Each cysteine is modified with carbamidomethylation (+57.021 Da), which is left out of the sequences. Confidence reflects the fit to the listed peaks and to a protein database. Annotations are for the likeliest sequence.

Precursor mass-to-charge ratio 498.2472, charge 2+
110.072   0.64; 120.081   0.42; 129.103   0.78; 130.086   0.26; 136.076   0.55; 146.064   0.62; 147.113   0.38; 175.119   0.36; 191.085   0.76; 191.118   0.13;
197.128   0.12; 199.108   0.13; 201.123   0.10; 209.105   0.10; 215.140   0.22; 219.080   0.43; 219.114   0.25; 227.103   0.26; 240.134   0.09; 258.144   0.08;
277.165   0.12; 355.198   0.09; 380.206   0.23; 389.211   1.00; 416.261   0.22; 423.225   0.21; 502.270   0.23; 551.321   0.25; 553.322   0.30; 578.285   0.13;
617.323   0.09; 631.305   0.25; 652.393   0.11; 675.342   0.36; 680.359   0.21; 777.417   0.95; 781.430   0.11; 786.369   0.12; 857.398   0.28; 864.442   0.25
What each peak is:
147.113 y1
423.225 y3
551.321 y4
680.359 y5
777.417 y6
389.211 y6^2
864.442 y7
219.080 b2
129.103 y1-18
130.086 y1-17
258.144 y2-18
380.206 y6-18^2
191.085 a2
199.108 int. PE-28
227.103 int. PE
355.198 int. PEK
502.270 int. PEKF
120.081 immonium F
Call: MSPEKFEK [0.99]
Mods: none
Precursor mass error: +0.5 ppm
Share of listed intensity explained: 57%
Backbone bonds with an ion: 6 of 7
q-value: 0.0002
Source protein: Uncharacterized protein (A0A3Q7JDN9)
Organism: Solanum lycopersicum
Measured neutral mass: 994.480 Da

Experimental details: The sample was taken from Solanum lycopersicum. Recorded for this sample: strain: Micro-Tom; material: stamens from 10 mm floral buds. Protein digestion was performed with trypsin. The instrument used was Q Exactive.